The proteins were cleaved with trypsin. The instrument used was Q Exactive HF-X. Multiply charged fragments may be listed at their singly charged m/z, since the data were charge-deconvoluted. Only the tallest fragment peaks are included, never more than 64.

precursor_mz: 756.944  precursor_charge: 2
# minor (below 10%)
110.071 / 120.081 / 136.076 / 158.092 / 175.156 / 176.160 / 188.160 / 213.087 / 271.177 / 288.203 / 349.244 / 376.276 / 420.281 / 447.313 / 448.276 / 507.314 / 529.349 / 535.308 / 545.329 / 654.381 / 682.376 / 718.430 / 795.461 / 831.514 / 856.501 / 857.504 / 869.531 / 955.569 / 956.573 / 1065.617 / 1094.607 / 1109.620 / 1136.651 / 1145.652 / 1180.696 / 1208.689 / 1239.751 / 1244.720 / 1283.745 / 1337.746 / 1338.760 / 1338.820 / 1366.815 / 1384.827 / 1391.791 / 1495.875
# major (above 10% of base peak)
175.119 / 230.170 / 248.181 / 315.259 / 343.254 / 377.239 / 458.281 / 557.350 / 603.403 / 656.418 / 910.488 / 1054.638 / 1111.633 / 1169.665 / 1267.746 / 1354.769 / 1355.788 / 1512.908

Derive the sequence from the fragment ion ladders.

Charge 2+ and m/z 756.944 put the neutral mass of the precursor at 1511.873 Da.

y series, C-terminal end first, starting from the mass of water plus a proton (19.018):
y(n) 603.403: +584.385 = a stretch of undetermined residues
y(n) 718.430: +115.027 = D
y(n) 831.514: +113.084 = L/I
y(n) 1065.617: +234.103 = a gap, perhaps A + Y, or F + S, or H + P
y(n) 1136.651: +71.034 = A
Last y ion to MH+: 376.23 = F with the terminal +229.16

The b-ion series, read from the N-terminus, with a start of 1.007 (one proton):
b1 377.239: +376.232 = F with the terminal +229.16
b2 448.276: +71.037 = A
b3 535.308: +87.032 = S
b4 682.376: +147.068 = F
b5 795.461: +113.085 = L/I
b6 910.488: +115.027 = D
b7 1267.746: +357.258 = K(+229.16)
b8 1366.815: +99.069 = V
Delta mass, final b ion to full peptide (MH+ minus water): 128.06 = Q

Peptide: [+229.1629]-FASFIDK[+229.1629]VQ | calculated mass: 1511.875 Da. The steps do not tell L from I, so the letters chosen there are not shown by the ladders.

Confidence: confident, 99%
Assigned peaks: immonium F at 120.081, cleaved tag at 230.170, a1 at 349.244, b1 at 377.239, a2 at 420.281, b2 at 448.276, a3 at 507.314, b3 at 535.308, y3 at 603.403, a4 at 654.381, b4 at 682.376, y4 at 718.430, b5 at 795.461, y5 at 831.514, b6 at 910.488, y7 at 1065.617, y8 at 1136.651, a7 at 1239.751, b7 at 1267.746, a8 at 1338.820, b8 at 1366.815